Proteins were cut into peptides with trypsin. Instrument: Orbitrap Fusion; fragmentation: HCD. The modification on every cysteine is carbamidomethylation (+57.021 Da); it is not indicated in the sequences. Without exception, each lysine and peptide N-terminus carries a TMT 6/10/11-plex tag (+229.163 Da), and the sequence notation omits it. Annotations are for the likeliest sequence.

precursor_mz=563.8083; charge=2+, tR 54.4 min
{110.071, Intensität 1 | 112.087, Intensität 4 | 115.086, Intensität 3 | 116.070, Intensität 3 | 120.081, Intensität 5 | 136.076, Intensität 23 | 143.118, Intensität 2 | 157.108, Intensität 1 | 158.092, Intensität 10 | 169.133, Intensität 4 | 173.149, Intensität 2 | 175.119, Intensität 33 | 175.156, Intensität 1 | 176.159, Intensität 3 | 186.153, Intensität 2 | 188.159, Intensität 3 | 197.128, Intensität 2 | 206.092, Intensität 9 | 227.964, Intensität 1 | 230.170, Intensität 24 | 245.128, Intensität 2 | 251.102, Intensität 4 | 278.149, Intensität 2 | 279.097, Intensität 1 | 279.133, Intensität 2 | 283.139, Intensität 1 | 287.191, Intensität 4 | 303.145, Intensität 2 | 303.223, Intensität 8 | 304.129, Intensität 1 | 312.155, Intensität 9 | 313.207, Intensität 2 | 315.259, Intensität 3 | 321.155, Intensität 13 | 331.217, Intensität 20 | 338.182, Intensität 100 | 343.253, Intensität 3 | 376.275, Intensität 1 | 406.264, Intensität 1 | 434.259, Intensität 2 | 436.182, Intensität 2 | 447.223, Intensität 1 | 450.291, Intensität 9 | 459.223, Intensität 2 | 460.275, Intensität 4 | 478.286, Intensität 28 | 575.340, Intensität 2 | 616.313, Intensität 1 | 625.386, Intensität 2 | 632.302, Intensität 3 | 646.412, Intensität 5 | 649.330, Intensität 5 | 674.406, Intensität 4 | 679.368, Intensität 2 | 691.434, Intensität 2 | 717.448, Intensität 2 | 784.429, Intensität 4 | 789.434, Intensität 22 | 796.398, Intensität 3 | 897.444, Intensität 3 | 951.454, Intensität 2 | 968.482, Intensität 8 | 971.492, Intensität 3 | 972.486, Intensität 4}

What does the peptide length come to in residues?
7 residues.

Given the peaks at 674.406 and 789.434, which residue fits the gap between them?
Observed 115.028, residue mass 115.027, matched to aspartate (D).

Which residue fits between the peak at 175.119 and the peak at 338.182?
Subtraction gives 163.063, which matches the residue mass of tyrosine (Y) (163.063).

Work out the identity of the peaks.
175.119: y1 +R, 338.182: y2 +Y, 649.330: y5 +PVD, 796.398: y6 +F, 331.217: b1 +T, 478.286: b2 +F, 575.340: b3 +P, 674.406: b4 +V, 789.434: b5 +D, 157.108: y1-H2O, 158.092: y1-NH3, 321.155: y2-NH3, 436.182: y3-NH3, 632.302: y5-NH3, 460.275: b2-H2O, 303.223: a1, 450.291: a2, 646.412: a4, 169.133: internal-PV-CO, 197.128: internal-PV, 245.128: internal-FP, 251.102: internal-DY-CO, 279.097: internal-DY, 312.155: internal-PVD, 459.223: internal-FPVD, 112.087: imm R-NH3, 120.081: imm F, 136.076: imm Y, 230.170: tag ion

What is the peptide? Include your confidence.
TFPVDYR - 0.99

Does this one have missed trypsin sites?
No missed sites.